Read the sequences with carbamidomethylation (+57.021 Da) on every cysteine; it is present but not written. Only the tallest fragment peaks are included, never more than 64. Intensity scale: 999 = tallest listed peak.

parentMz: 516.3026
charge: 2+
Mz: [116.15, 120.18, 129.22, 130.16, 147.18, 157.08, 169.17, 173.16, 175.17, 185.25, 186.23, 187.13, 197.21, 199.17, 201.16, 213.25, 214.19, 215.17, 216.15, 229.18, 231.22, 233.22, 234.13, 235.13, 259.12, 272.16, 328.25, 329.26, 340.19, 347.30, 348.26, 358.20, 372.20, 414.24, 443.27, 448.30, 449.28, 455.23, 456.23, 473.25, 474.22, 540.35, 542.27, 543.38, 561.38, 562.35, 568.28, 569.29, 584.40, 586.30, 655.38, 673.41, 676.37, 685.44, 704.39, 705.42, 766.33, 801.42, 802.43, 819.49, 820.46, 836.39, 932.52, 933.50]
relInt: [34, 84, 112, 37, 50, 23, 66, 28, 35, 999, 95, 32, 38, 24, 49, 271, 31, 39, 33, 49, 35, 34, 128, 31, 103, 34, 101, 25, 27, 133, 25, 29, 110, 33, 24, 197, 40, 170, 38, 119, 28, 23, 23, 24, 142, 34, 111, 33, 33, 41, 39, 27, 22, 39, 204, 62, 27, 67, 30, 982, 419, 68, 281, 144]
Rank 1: VLDE(me)LTLSK
Assignment confidence: very likely
Elemental formula: C46H82N10O16 | Error: -0.4 ppm | Matched intensity: 69% | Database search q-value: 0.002 | Source protein: Keratin, type I cytoskeletal 13 (KRT13, P13646) | Precursor neutral mass: 1030.591 Da
Marked peaks: 129.22 y(1)-H2O, 147.18 y(1), 185.25 a(2), 213.25 b(2), 234.13 y(2), 328.25 b(3), 347.30 y(3), 443.27 a(4), 448.30 y(4), 449.28 y(4) isotope, 543.38 y(5)-H2O, 561.38 y(5), 562.35 y(5) isotope, 584.40 b(5), 685.44 b(6), 704.39 y(6), 705.42 y(6) isotope, 801.42 y(7)-H2O, 819.49 y(7), 820.46 y(7) isotope, 932.52 y(8), 933.50 y(8) isotope

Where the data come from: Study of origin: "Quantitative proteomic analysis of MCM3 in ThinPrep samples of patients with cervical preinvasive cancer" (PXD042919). Taxonomy: Homo sapiens. Proteolysis: trypsin. Fragments were measured at unit resolution, so match them within 0.5 m/z.